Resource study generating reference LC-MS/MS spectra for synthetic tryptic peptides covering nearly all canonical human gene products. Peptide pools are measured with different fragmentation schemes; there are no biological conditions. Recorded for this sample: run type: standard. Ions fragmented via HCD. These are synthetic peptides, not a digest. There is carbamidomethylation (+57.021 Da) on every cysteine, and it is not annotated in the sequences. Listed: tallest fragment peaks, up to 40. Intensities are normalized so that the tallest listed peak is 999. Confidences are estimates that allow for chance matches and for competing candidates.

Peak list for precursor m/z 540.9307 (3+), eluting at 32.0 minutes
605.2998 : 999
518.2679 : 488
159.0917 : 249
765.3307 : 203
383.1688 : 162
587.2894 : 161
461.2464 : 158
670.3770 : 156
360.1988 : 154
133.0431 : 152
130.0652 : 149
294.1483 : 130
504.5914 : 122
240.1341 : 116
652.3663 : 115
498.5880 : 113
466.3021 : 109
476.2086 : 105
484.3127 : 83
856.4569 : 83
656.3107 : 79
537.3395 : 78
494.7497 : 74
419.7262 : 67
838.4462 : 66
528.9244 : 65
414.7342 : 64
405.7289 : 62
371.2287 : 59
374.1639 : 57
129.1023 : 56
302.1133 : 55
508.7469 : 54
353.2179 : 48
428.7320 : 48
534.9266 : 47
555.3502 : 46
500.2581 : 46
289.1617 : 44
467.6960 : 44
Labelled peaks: 133.0431 is Imm-C(cam), 159.0917 is Imm-W, 240.1341 is b2-H2O, 289.1617 is y2, 294.1483 is y6-H2O++, 302.1133 is int(DW), 353.2179 is b3-H2O, 360.1988 is y3, 371.2287 is b3, 374.1639 is y7-H2O++, 383.1688 is y7++, 419.7262 is b7-H2O++, 428.7320 is b7++, 461.2464 is y4, 466.3021 is b4-H2O, 467.6960 is y8-NH3++, 476.2086 is y8++, 484.3127 is b4, 500.2581 is y5-H2O, 508.7469 is b8++, 518.2679 is y5, 534.9266 is parent-H2O+++, 537.3395 is b5-H2O, 555.3502 is b5, 587.2894 is y6-H2O, 605.2998 is y6, 652.3663 is b6-H2O, 670.3770 is b6, 765.3307 is y7, 838.4462 is b7-H2O, 856.4569 is b7
Interpretation: EKLLADWCSGTANR (prob. 0.99)
Modified residues: only the fixed ones
Molecular formula: C68H109N21O23S
Monoisotopic mass: 1619.7726 Da
Intensity explained: 85%
Measured neutral mass: 1619.770 Da
Order not fixed by the main ion series: E1-L3, N13-R14